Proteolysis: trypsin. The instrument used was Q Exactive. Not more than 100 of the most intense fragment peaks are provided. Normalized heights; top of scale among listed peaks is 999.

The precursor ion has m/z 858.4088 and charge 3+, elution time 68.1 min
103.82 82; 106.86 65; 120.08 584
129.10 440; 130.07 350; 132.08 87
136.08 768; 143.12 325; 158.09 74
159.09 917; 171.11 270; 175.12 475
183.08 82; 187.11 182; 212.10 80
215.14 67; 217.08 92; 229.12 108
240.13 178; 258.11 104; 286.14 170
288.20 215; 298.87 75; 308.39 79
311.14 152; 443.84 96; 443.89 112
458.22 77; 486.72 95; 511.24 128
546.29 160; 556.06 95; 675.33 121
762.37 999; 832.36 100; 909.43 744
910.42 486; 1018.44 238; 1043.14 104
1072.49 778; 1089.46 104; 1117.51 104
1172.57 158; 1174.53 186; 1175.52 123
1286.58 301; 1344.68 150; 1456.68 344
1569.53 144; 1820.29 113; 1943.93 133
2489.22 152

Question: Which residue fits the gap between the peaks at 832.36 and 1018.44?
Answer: The two peaks differ by 186.08; this matches tryptophan (W), residue mass 186.08.

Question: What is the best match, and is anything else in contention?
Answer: EKAEATSDWVGIDVYFSEEEIR
Match confidence: 0.99
Not ruled out: none

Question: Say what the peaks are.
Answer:
| m/z | ion |
|---|---|
| 120.08 | imm F |
| 136.08 | imm Y |
| 143.12 | GI-CO internal |
| 158.09 | y1-NH3 |
| 159.09 | imm W |
| 171.11 | GI internal |
| 175.12 | y1 |
| 217.08 | SE internal |
| 229.12 | ID internal |
| 240.13 | b2-H2O |
| 286.14 | GID internal |
| 288.20 | y2 |
| 311.14 | YF internal |
| 458.22 | b4 |
| 511.24 | b5-H2O |
| 546.29 | y4 |
| 675.33 | y5 |
| 762.37 | y6 |
| 832.36 | b8 |
| 909.43 | y7 |
| 1018.44 | b9 |
| 1072.49 | y8 |
| 1117.51 | b10 |
| 1174.53 | b11 |
| 1286.58 | y10 |
| 1456.68 | y12 |
| 1943.93 | y16 |

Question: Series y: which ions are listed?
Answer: y1, y2, y4, y5, y6, y7, y8, y10, y12 and y16.

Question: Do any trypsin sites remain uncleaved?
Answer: 1 found, after K2.

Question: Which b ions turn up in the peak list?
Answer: b4, b8, b9, b10 and b11.